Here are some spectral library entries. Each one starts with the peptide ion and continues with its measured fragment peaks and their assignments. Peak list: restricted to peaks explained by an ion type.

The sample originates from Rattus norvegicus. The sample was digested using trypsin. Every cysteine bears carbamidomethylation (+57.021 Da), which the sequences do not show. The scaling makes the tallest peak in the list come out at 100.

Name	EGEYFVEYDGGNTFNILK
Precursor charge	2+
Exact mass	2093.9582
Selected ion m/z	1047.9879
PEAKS
mass:102.055; y:21; annotation:a1+
mass:120.081; y:33; annotation:imm. F
mass:129.102; y:9; annotation:y1-H2O+
mass:130.087; y:7; annotation:y1-NH3+
mass:136.076; y:100; annotation:imm. Y
mass:147.113; y:11; annotation:y1+
mass:169.061; y:21; annotation:b2-H2O+
mass:187.071; y:24; annotation:b2+
mass:200.139; y:3; annotation:NI-CO internal
mass:219.149; y:16; annotation:FV-CO internal
mass:228.134; y:6; annotation:NI internal
mass:229.119; y:7; annotation:VE internal
mass:247.144; y:7; annotation:FV internal
mass:249.124; y:4; annotation:TF internal
mass:260.197; y:13; annotation:y2+
mass:262.118; y:7; annotation:FN internal
mass:265.118; y:9; annotation:EY-CO internal
mass:275.103; y:4; annotation:EY-H2O internal
mass:283.144; y:21; annotation:YF-CO internal
mass:293.113; y:15; annotation:EY internal
mass:298.103; y:24; annotation:b3-H2O+
mass:311.139; y:20; annotation:YF internal
mass:316.114; y:38; annotation:b3+
mass:341.219; y:3; annotation:NIL internal
mass:350.135; y:14; annotation:GEY internal
mass:373.281; y:6; annotation:y3+
mass:376.187; y:5; annotation:FVE internal
mass:461.166; y:24; annotation:b4-H2O+
mass:487.324; y:13; annotation:y4+
mass:598.251; y:5; annotation:a5+
mass:608.234; y:7; annotation:b5-H2O+
mass:626.244; y:7; annotation:b5+
mass:634.392; y:9; annotation:y5+
mass:963.527; y:13; annotation:y9+
mass:1078.550; y:8; annotation:y10+
mass:1241.613; y:5; annotation:y11+
mass:1242.614; y:7; annotation:y11+ M+1
mass:1370.655; y:9; annotation:y12+
mass:1469.718; y:6; annotation:y13+
Conf.: almost certain

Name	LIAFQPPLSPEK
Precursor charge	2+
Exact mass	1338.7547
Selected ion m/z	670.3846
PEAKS
mass:101.071; y:21; annotation:imm. Q
mass:120.081; y:37; annotation:imm. F
mass:129.102; y:5; annotation:y1-H2O+
mass:130.086; y:3; annotation:y1-NH3+
mass:147.113; y:7; annotation:y1+
mass:157.097; y:2; annotation:SP-CO internal
mass:167.118; y:3; annotation:PP-CO internal
mass:183.149; y:7; annotation:PL-CO internal
mass:185.092; y:3; annotation:SP internal
mass:185.128; y:4; annotation:IA internal
mass:191.118; y:24; annotation:AF-CO internal
mass:195.113; y:3; annotation:PP internal
mass:199.107; y:3; annotation:PE-CO internal
mass:199.180; y:89; annotation:a2+
mass:209.092; y:3; annotation:PE-H2O internal
mass:211.144; y:4; annotation:PL internal
mass:219.113; y:17; annotation:AF internal
mass:227.102; y:9; annotation:PE internal
mass:227.175; y:60; annotation:b2+
mass:258.145; y:4; annotation:y2-H2O+
mass:276.134; y:14; annotation:FQ internal
mass:276.155; y:4; annotation:y2+
mass:280.165; y:5; annotation:PLS-H2O internal
mass:298.176; y:9; annotation:PLS internal
mass:298.212; y:31; annotation:b3+
mass:308.196; y:9; annotation:PPL internal
mass:314.134; y:2; annotation:SPE internal
mass:332.197; y:3; annotation:IAF internal
mass:335.692; y:2; annotation:y6++
mass:347.171; y:14; annotation:AFQ internal
mass:355.197; y:2; annotation:y3-H2O+
mass:373.208; y:30; annotation:y3+
mass:384.218; y:4; annotation:y7++
mass:395.229; y:31; annotation:PPLS internal
mass:439.242; y:2; annotation:y8-H2O++
mass:442.230; y:4; annotation:y4-H2O+
mass:460.239; y:20; annotation:y4+
mass:573.323; y:3; annotation:y5+
mass:621.324; y:5; annotation:PPLSPE internal
mass:652.364; y:2; annotation:y6-H2O+
mass:767.429; y:100; annotation:y7+
mass:877.475; y:4; annotation:y8-H2O+
mass:878.462; y:11; annotation:y8-NH3+
mass:1042.556; y:4; annotation:y9+
mass:1113.593; y:9; annotation:y10+
Conf.: almost certain

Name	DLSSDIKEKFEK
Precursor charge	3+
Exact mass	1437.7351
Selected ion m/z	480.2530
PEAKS
mass:102.055; y:4; annotation:imm. E
mass:120.081; y:9; annotation:imm. F
mass:129.102; y:41; annotation:y1-H2O+
mass:130.086; y:14; annotation:y1-NH3+
mass:147.076; y:6; annotation:SS-CO internal
mass:147.113; y:15; annotation:y1+
mass:157.060; y:6; annotation:SS-H2O internal
mass:175.071; y:4; annotation:SS internal
mass:201.123; y:100; annotation:a2+
mass:229.118; y:7; annotation:b2+
mass:258.145; y:7; annotation:y2-H2O+
mass:272.087; y:10; annotation:SSD-H2O internal
mass:276.155; y:4; annotation:y2+
mass:290.098; y:15; annotation:SSD internal
mass:404.731; y:4; annotation:y6++
mass:405.211; y:2; annotation:y3-H2O+
mass:423.223; y:6; annotation:y3+
mass:461.274; y:7; annotation:y7++
mass:551.319; y:6; annotation:y4+
mass:562.303; y:5; annotation:y9++
mass:605.819; y:13; annotation:y10++
mass:662.348; y:5; annotation:y5-H2O+
mass:680.361; y:7; annotation:y5+
mass:808.454; y:9; annotation:y6+
mass:1036.564; y:3; annotation:y8+
Conf.: almost certain

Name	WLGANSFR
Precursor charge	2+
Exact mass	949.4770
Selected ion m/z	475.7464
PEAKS
mass:112.087; y:5; annotation:imm. R-NH3
mass:120.081; y:21; annotation:imm. F
mass:158.092; y:10; annotation:y1-NH3+
mass:159.092; y:100; annotation:imm. W
mass:175.119; y:26; annotation:y1+
mass:202.082; y:7; annotation:NS internal
mass:272.176; y:45; annotation:a2+
mass:305.161; y:10; annotation:y2-NH3+
mass:392.193; y:6; annotation:y3-NH3+
mass:409.219; y:7; annotation:y3+
mass:506.235; y:6; annotation:y4-NH3+
mass:594.301; y:13; annotation:y5+
mass:634.294; y:7; annotation:y6-NH3+
mass:651.320; y:98; annotation:y6+
mass:764.404; y:46; annotation:y7+
Conf.: almost certain

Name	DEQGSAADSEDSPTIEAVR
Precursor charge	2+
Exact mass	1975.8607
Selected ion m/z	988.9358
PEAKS
mass:101.071; y:56; annotation:imm. Q
mass:175.119; y:64; annotation:y1+
mass:245.077; y:57; annotation:b2+
mass:345.224; y:82; annotation:y3+
mass:474.265; y:57; annotation:y4+
mass:785.451; y:57; annotation:y7+
mass:872.480; y:93; annotation:y8+
mass:1203.582; y:100; annotation:y11+
mass:1318.607; y:95; annotation:y12+
mass:1389.648; y:81; annotation:y13+
mass:1460.681; y:72; annotation:y14+
Conf.: almost certain

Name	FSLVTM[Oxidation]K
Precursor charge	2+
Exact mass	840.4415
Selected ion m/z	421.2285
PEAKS
mass:120.081; y:100; annotation:imm. F
mass:129.102; y:7; annotation:y1-H2O+
mass:130.086; y:2; annotation:y1-NH3+
mass:147.113; y:3; annotation:y1+
mass:173.129; y:4; annotation:SL-CO internal
mass:183.113; y:1; annotation:SL-H2O internal
mass:185.165; y:2; annotation:LV-CO internal
mass:201.124; y:5; annotation:SL internal
mass:207.113; y:10; annotation:a2+
mass:213.160; y:1; annotation:LV internal
mass:217.097; y:2; annotation:b2-H2O+
mass:230.150; y:4; annotation:y2-CH4SO+
mass:235.108; y:4; annotation:b2+
mass:249.091; y:2; annotation:TM[Oxidation] internal
mass:294.148; y:6; annotation:y2+
mass:300.192; y:1; annotation:SLV internal
mass:331.198; y:7; annotation:y3-CH4SO+
mass:395.196; y:6; annotation:y3+
mass:430.266; y:4; annotation:y4-CH4SO+
mass:494.265; y:3; annotation:y4+
mass:543.350; y:3; annotation:y5-CH4SO+
mass:607.351; y:1; annotation:y5+
mass:630.382; y:4; annotation:y6-CH4SO+
mass:694.381; y:2; annotation:y6+
Conf.: almost certain